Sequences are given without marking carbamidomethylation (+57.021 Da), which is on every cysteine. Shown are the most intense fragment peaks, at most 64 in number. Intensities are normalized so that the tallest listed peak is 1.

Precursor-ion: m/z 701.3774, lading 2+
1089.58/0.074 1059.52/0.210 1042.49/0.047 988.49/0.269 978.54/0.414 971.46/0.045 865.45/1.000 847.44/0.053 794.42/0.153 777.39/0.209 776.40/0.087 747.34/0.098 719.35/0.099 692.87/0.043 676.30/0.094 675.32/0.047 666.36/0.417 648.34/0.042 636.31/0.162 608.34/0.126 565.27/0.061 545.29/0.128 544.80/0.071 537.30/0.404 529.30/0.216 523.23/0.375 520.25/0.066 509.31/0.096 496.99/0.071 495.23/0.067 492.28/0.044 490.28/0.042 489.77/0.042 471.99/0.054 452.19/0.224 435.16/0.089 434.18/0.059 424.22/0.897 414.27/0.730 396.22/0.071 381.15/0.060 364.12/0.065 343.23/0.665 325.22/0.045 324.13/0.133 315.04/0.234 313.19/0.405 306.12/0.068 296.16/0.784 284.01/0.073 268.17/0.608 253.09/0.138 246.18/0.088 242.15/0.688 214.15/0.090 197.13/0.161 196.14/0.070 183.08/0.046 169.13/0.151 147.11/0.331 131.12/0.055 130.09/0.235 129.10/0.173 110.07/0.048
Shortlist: {"[Gln->pyro-Glu]-QAIQIAQHDAPVK": "99%"}
Molecular formula: C62H100N18O19
Theoretical neutral mass: 1400.7412 Da
Mass error: -0.7 ppm
Intensity explained: 84%
Backbone bonds with an ion: 11 of 12
Protein match: mRNA export factor RAE1 (RAE1, P78406)
Protein positions: 119-131
Protein's organism: Homo sapiens
Order taken from the database: Q1-A2
Fragment annotation: y(1) at 147.11; y(2) at 246.18; y(3) at 343.23; y(4) at 414.27; y(5) at 529.30; y(6) at 666.36; y(7) at 794.42; y(8) at 865.45; y(9) at 978.54; y(9)²⁺ at 489.77; b(2) at 183.08; b(3) at 296.16; b(4) at 424.22; b(5) at 537.30; b(6) at 608.34; b(9) at 988.49; b(10) at 1059.52; y(1)-H2O at 129.10; y(1)-NH3 at 130.09; y(3)-H2O at 325.22; y(7)-H2O at 776.40; y(7)-NH3 at 777.39; y(8)-H2O at 847.44; y(10)-NH3 at 1089.58; y(10)-H2O²⁺ at 544.80; y(10)-NH3²⁺ at 545.29; b(9)-NH3 at 971.46; b(10)-NH3 at 1042.49; a(3) at 268.17; a(5) at 509.31; precursor-NH3²⁺ at 692.87; internal PV-CO at 169.13; internal PV at 197.13; internal IQ-CO at 214.15; internal IQ at 242.15; internal HD at 253.09; internal AIQ at 313.19; internal HDA at 324.13; internal QHD at 381.15; internal AQHD at 452.19; immonium H at 110.07; y(9)²⁺ 13C at 490.28

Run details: organism=Homo sapiens. MS2 fragmentation method: HCD.